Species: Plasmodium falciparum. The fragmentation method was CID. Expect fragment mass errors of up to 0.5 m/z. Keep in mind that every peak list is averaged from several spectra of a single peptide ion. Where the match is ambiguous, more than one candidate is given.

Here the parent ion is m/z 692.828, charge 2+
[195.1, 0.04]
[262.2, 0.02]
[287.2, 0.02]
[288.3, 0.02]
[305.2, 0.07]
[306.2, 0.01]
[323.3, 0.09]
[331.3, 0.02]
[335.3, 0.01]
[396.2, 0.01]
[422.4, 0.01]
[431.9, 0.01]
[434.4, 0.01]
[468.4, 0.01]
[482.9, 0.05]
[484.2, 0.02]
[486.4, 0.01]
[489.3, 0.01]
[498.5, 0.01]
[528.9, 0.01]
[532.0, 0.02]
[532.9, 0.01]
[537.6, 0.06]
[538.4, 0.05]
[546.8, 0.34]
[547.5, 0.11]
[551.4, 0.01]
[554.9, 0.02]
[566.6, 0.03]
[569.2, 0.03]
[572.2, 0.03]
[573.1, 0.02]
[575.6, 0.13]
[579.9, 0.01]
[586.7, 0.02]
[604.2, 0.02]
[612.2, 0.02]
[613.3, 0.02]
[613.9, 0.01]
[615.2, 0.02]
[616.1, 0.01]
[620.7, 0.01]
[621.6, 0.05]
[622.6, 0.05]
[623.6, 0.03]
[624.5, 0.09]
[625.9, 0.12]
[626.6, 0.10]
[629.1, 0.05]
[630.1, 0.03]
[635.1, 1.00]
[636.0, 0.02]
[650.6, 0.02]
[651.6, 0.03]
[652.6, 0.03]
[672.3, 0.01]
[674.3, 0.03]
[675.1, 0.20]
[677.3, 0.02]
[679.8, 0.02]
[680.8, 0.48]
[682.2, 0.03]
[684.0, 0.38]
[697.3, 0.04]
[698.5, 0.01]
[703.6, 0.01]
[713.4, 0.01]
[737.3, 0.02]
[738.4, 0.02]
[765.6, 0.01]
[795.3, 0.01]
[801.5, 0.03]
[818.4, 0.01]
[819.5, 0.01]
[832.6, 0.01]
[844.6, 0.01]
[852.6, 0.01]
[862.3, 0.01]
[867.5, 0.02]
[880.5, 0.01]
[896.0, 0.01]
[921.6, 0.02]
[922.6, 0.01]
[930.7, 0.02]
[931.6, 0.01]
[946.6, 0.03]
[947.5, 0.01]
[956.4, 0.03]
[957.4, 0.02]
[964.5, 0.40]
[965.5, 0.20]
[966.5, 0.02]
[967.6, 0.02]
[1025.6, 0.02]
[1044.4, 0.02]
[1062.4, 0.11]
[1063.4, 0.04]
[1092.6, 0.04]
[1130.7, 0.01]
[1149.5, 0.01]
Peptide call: HGKPGIGATHS(ph)SR (prob. 80%) / HGKPGIGATHSS(ph)R (prob. 15%)
Same sequence; the site is what is uncertain.
Assigned peaks under the best match: b_2 = 195.1 | b_3-H2O = 305.2 | b_3 = 323.3 | y_10-H3PO4^2+ = 482.9 | y_10^2+ = 532.0 | y_11-H3PO4^2+ = 546.8 | y_5-H3PO4 = 569.2 | b_6-H2O = 572.2 | y_12-H3PO4^2+ = 575.6 | y_12^2+ = 624.5 | precursor-H2O^2+ = 684.0 | y_7-H3PO4 = 697.3 | y_7-H3PO4 iso1 = 698.5 | b_9-H2O = 801.5 | y_9-H3PO4 = 867.5 | b_10 = 956.4 | b_10 iso1 = 957.4 | y_10-H3PO4 = 964.5 | y_10-H2O = 1044.4 | y_10 = 1062.4 | y_10 iso1 = 1063.4 | y_11-H3PO4 = 1092.6